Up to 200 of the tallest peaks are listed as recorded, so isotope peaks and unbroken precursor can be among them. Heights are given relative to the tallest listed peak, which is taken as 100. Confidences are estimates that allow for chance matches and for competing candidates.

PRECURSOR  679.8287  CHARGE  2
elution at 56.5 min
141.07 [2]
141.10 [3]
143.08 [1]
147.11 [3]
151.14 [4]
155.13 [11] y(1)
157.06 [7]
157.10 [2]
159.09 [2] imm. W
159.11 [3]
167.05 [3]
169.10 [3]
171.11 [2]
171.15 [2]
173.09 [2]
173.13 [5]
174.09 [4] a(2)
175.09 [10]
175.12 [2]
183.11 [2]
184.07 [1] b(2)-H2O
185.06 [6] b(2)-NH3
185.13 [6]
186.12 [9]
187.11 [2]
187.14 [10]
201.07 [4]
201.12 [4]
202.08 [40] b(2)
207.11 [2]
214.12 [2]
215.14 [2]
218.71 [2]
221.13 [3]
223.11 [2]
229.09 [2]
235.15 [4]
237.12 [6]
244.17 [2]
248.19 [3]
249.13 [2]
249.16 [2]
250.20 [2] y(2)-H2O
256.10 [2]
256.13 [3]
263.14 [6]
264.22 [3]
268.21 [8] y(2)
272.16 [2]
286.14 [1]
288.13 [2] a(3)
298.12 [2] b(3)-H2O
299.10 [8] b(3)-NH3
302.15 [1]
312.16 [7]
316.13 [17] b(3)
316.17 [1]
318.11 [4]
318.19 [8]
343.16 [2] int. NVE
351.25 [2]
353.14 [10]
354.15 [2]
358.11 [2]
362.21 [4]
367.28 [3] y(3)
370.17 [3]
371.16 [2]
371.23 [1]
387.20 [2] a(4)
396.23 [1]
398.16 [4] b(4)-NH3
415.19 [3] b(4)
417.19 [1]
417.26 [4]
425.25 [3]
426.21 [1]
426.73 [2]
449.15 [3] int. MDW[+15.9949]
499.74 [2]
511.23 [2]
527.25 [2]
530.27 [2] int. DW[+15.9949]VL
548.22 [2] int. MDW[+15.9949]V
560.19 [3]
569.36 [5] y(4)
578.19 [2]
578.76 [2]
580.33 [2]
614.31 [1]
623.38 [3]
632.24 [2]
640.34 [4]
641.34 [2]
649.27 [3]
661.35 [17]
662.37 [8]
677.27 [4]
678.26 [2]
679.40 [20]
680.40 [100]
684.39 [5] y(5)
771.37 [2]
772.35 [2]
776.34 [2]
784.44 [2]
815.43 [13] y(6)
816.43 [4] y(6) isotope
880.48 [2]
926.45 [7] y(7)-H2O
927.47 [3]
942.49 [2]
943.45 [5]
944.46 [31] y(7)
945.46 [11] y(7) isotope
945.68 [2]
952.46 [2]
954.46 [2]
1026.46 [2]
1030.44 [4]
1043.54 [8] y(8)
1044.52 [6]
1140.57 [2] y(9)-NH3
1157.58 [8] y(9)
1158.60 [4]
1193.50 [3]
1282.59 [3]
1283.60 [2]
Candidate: SNNVEMDW[+15.9949]VLK[+8.0142], more likely than not; or SNNVEM[+15.9949]DWVLK[+8.0142], less likely
Positional isomers that this scan does not fully resolve.
From protein: Heterogeneous nuclear ribonucleoprotein H (HNRNPH1, P31943)
Protein positions: 88-98
Protein's organism: Homo sapiens

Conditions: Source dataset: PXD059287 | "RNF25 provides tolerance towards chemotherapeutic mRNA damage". In terms of species, the sample is from Homo sapiens. Conditions of this sample: strain: HAP1; material: cells; dose: 5 µM; time: 4 hours; extract: diGly (ubiquitin remnant) peptide enrichment. Digestion of the proteins employed trypsin. For these measurements the instrument was Q Exactive Plus and fragmentation was done by HCD.